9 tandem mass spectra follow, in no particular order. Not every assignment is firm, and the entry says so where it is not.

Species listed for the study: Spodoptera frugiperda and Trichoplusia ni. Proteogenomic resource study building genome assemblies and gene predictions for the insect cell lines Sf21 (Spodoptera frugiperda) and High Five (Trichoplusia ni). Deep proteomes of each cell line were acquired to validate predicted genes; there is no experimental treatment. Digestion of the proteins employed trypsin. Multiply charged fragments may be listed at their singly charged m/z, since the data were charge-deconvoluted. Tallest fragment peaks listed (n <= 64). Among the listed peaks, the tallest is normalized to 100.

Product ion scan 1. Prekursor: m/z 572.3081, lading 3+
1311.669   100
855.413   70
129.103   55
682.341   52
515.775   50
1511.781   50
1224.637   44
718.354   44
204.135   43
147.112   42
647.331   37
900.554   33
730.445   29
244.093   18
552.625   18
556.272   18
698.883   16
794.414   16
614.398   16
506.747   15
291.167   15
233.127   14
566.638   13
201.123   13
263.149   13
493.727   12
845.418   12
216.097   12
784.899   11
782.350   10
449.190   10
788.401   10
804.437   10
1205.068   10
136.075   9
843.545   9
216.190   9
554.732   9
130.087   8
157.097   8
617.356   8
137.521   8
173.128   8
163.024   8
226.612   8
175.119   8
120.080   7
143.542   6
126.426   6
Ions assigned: none made
Shortlist: no peptide assigned

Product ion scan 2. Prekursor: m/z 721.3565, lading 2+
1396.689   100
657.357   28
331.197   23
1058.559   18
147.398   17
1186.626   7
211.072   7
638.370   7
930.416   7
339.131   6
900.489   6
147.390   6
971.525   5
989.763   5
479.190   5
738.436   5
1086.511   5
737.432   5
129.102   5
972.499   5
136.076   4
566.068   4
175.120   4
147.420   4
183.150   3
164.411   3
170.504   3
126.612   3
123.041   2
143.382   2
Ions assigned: none made
Shortlist: unidentified

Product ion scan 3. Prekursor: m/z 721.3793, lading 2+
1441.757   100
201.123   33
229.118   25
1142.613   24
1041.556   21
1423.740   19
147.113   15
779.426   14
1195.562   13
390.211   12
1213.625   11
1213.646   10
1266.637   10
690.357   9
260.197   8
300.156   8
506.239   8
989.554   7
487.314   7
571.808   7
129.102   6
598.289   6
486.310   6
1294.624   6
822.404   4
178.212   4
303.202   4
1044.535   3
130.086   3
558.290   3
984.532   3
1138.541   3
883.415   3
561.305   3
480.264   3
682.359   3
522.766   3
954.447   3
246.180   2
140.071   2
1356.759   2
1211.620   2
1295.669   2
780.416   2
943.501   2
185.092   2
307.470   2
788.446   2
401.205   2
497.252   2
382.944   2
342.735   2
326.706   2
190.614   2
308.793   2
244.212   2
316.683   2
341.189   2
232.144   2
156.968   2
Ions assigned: none made
Shortlist: none found

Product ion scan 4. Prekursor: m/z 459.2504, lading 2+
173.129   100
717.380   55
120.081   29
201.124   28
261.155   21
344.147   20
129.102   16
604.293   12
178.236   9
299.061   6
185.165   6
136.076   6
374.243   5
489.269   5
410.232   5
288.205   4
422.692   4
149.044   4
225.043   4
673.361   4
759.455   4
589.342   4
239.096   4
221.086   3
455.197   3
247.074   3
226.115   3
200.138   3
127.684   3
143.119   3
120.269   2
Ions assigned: 129.102 [y1-H2O], 173.129 [a2], 201.124 [b2], 261.155 [y2], 344.147 [internal LDD], 374.243 [y3], 489.269 [y4], 604.293 [y5], 717.380 [y6]
Shortlist:
* TVLDDINK (probable, 95%)
Modifications: none
Elemental formula: C39H68N10O15
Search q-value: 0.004
Residues whose order the peaks leave open: T1-V2, N7-K8

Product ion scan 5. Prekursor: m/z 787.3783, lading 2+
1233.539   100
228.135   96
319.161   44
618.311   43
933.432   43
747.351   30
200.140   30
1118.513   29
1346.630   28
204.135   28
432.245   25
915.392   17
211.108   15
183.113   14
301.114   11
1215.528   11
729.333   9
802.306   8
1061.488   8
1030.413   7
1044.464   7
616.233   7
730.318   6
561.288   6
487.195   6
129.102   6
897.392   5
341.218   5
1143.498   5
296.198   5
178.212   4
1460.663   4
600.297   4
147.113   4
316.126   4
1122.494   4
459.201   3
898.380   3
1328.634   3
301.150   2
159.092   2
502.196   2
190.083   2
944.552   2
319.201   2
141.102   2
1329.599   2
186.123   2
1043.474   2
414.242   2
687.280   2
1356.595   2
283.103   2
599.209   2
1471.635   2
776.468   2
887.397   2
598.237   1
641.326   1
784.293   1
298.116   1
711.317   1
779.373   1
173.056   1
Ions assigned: none made
Shortlist: no peptide assigned

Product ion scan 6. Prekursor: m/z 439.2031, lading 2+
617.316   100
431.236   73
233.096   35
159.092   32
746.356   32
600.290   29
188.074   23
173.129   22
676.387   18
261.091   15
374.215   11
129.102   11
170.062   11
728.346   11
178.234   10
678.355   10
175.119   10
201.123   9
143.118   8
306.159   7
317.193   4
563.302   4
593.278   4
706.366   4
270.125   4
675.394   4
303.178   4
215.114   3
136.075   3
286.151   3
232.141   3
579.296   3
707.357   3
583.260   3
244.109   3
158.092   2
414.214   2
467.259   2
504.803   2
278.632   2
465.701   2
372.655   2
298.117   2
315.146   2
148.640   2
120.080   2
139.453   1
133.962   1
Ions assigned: 158.092 [y1-NH3], 159.092 [Imm-W], 175.119 [y1], 215.114 [y2-NH3], 232.141 [y2], 233.096 [a2], 244.109 [internal WG], 261.091 [b2], 286.151 [y3-NH3], 303.178 [y3], 315.146 [internal WGA], 374.215 [y4], 414.214 [y5-NH3], 431.236 [y5], 600.290 [y6-NH3], 617.316 [y6], 728.346 [y7-H2O], 746.356 [y7]
Shortlist:
* MEWGAAGR (confident, 99%)
Modifications: none
Elemental formula: C37H56N12O11S
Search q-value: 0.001
Residues whose order the peaks leave open: none

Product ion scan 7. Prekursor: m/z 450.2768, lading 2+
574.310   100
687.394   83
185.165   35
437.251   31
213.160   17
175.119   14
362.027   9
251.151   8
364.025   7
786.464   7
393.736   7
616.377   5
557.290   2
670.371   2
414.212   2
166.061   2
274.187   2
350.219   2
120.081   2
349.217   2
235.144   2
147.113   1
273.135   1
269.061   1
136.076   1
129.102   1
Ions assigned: 136.076 [Imm-Y], 175.119 [y1], 185.165 [a2], 213.160 [b2], 251.151 [internal IH], 274.187 [y2], 350.219 [internal VIH], 393.736 [y6 2+], 414.212 [internal IHY], 437.251 [y3], 574.310 [y4], 670.371 [y5-NH3], 687.394 [y5], 786.464 [y6]
Shortlist:
* LVIHYVR (confident, 98%)
Modifications: none
Elemental formula: C43H70N12O9
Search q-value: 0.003
Residues whose order the peaks leave open: none

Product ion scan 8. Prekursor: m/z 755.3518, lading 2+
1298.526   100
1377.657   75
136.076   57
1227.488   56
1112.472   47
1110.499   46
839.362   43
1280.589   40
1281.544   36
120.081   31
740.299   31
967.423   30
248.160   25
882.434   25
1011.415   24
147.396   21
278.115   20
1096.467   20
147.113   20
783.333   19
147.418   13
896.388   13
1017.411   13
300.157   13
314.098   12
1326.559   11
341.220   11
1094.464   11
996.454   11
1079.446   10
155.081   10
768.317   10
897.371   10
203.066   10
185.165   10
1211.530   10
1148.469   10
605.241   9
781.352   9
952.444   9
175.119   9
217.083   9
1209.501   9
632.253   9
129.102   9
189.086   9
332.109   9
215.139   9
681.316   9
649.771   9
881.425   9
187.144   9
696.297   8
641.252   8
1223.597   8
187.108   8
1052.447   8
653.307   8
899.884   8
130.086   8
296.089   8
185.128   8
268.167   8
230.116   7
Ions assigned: none made
Shortlist: no peptide assigned

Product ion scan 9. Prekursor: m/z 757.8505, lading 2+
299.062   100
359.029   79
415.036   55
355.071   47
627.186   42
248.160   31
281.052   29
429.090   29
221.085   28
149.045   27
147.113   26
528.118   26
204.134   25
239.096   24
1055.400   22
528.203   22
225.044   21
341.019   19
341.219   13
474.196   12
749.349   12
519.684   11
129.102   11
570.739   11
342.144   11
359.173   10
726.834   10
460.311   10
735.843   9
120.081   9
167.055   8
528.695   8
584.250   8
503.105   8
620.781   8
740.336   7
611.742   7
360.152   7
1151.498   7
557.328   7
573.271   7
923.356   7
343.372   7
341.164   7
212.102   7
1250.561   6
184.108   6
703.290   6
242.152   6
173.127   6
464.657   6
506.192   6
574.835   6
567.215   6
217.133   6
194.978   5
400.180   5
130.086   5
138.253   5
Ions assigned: none made
Shortlist: unknown